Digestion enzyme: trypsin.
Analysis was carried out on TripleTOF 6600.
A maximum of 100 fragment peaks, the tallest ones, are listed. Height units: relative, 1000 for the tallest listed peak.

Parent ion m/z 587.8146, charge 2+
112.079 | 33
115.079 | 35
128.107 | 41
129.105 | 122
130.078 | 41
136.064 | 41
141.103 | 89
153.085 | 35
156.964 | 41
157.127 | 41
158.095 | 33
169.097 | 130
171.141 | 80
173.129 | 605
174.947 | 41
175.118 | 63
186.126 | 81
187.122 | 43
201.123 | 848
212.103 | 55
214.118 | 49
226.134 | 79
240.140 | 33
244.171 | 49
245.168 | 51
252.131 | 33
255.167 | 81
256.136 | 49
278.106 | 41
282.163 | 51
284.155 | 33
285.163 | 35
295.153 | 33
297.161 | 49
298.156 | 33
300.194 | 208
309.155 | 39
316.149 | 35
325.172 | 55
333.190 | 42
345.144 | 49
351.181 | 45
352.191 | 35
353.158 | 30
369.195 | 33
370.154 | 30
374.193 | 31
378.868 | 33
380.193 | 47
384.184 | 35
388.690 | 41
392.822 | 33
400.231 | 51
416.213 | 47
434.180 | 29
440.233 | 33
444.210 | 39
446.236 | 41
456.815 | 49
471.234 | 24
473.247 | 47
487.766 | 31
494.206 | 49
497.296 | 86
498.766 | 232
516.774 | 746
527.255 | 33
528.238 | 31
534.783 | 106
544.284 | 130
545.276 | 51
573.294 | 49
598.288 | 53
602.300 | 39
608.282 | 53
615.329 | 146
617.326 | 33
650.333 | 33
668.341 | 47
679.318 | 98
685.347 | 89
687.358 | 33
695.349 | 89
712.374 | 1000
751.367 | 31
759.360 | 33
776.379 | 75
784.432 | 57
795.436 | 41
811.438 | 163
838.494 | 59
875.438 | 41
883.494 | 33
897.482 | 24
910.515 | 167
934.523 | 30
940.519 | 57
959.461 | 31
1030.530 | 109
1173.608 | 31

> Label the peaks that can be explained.
158.095 y1-NH3, 173.129 a2, 175.118 y1, 201.123 b2, 300.194 b3, 333.190 y3, 388.690 y8++, 473.247 y5-CH4SO, 487.766 y10++, 544.284 y6-CH4SO, 608.282 y6, 679.318 y7, 712.374 y8-CH4SO, 759.360 y8-NH3, 776.379 y8, 811.438 y9-CH4SO, 875.438 y9, 910.515 y10-CH4SO

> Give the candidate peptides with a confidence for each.
TVVVPAAGM(ox)GTR
Confidence in the match: 99%

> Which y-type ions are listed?
y1, y3, y6, y7, y8, y9 and y10.

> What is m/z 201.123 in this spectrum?
Peak at m/z 201.123, assigned b2: the first 2 residues (TV), charge 1+.

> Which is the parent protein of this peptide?
UTP--glucose-1-phosphate uridylyltransferase (Cgl0367, Q8NTE0), residues 14 to 25.

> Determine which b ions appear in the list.
b2 and b3.